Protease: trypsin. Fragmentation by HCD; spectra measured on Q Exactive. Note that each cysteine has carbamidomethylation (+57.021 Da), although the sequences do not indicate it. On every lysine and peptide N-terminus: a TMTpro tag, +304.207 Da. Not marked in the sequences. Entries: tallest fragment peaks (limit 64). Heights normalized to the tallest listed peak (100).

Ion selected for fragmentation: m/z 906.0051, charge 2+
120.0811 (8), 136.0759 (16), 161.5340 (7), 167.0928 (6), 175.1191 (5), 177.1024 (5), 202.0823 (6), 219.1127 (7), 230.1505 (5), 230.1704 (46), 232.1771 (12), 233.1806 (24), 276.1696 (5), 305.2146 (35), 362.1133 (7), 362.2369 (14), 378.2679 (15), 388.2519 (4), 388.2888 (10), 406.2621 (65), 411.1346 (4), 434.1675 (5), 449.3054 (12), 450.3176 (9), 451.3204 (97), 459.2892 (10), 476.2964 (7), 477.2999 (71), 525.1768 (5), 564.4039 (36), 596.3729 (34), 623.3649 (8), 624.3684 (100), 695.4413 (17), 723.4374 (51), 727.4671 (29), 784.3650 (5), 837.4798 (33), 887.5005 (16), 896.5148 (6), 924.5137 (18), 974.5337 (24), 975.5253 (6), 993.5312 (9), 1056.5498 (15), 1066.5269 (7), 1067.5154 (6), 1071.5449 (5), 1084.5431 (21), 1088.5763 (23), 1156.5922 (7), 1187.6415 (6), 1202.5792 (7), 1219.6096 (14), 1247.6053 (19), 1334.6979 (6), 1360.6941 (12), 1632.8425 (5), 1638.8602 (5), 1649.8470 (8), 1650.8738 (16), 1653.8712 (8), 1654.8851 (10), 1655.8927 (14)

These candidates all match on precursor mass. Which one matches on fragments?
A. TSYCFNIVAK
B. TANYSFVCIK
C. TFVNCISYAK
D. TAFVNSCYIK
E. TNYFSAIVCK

Final answer: D, TAFVNSCYIK.

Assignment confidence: secure, 99%
Assigned peaks:
624.3684  b3
451.3204  y1
477.2999  b2
406.2621  b1
723.4374  b4
564.4039  y2
305.2146  intact tag
596.3729  a3
837.4798  b5
727.4671  y3
974.5337  y5
1088.5763  y6
1084.5431  b7
1247.6053  b8
924.5137  b6
695.4413  a4
136.0759  imm(Y)
887.5005  y4
1056.5498  a7
378.2679  a1
1219.6096  a8
1360.6941  b9
449.3054  a2
459.2892  b2-H2O
120.0811  imm(F)
362.1133  internal NSC
1066.5269  b7-H2O
219.1127  internal AF
896.5148  a6
1187.6415  y7
1067.5154  b7-NH3
202.0823  internal NS
1071.5449  y6-NH3
525.1768  internal NSCY
411.1346  internal SCY